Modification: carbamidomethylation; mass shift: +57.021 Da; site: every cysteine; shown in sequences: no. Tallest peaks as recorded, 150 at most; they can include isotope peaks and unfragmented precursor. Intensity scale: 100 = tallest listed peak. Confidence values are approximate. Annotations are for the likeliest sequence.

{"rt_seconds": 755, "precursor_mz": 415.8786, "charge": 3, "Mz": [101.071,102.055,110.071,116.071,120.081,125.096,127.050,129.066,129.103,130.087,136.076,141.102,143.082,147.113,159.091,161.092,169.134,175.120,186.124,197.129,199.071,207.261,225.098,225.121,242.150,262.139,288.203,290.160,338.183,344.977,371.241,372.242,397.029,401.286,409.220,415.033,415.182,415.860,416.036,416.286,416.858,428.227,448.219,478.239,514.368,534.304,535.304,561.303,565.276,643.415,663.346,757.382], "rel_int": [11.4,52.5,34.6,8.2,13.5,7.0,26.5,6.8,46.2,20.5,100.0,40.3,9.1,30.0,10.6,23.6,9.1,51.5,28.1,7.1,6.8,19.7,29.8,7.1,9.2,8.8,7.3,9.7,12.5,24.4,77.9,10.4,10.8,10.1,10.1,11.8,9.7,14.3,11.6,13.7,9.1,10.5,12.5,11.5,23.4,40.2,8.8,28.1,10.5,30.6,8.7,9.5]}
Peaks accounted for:
175.12 → y1 +R
371.24 → y3 +PV
186.12 → y3^2
534.30 → y4 +Y
663.35 → y5 +E
225.10 → b2 +HS
338.18 → b3 +L
409.22 → b4 +A
478.24 → b5-H2O
565.28 → b6-H2O
169.13 → PV-CO internal
197.13 → PV internal
102.06 → imm(E)
110.07 → imm(H)
136.08 → imm(Y)
372.24 → y3 isotope
535.30 → y4 isotope
Candidate peptides: {"HSLASSEYPVR": "99%"}
Molecular formula: C54H84N16O18
Precursor mass error: -0.8 ppm
Bonds covered: 7 of 10
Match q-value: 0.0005
Protein's organism: Homo sapiens
Measured neutral mass: 1244.614 Da

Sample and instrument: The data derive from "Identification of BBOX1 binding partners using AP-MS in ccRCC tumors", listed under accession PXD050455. The sample originates from Homo sapiens. Experimental condition: material: cell-derived xenograft tumor; extract: HA-agarose immunoprecipitate, tryptic digest. Cleaved with trypsin. Measured on Q Exactive HF (HCD).